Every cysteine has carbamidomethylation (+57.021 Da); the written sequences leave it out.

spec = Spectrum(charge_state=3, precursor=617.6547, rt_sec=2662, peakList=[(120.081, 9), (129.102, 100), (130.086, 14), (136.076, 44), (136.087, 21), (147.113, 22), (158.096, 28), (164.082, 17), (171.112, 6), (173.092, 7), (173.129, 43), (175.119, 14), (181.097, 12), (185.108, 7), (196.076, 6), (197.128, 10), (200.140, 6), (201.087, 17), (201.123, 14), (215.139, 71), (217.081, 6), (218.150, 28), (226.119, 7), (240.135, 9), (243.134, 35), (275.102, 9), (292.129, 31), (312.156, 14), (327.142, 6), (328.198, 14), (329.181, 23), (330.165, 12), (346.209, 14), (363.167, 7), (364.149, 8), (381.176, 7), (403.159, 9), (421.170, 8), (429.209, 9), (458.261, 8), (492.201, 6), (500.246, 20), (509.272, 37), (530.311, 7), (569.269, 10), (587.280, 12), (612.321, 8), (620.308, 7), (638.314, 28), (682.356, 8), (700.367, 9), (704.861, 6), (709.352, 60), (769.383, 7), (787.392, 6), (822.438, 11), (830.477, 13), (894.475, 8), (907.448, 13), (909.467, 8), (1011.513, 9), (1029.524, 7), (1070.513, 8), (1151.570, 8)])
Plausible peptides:
1. LESIKEGGGASLAEYQAK	confident
Mods: none | Formula: C80H131N21O29 | Calculated mass: 1849.9422 Da | Matched intensity: 66% | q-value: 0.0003 | Observed mass: 1849.942 Da | Order not shown by the fragments: L1-E2, K5-E6, G7-A10
Annotation: 129.102 y1-18 | 130.086 y1-17 | 136.076 imm. Y | 147.113 y1 | 173.092 internal-AE-28 | 200.140 y2-18 | 201.087 internal-AE | 201.123 y2-17 | 215.139 a2 | 217.081 internal-ES | 218.150 y2 | 243.134 b2 | 292.129 internal-YQ | 312.156 b3-18 | 328.198 y3-18 | 329.181 y3-17 | 330.165 b3 | 346.209 y3 | 363.167 internal-YQA | 364.149 internal-AEY | 403.159 internal-EYQ-18 | 421.170 internal-EYQ | 458.261 internal-ESIK | 509.272 y4 | 620.308 y5-18 | 638.314 y5 | 704.861 y14^2 | 709.352 y6 | 822.438 y7 | 909.467 y8 | 1011.513 b11-18 | 1029.524 b11 | 1151.570 y12

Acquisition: For digestion, trypsin was used. What were the spectra measured on? Q Exactive.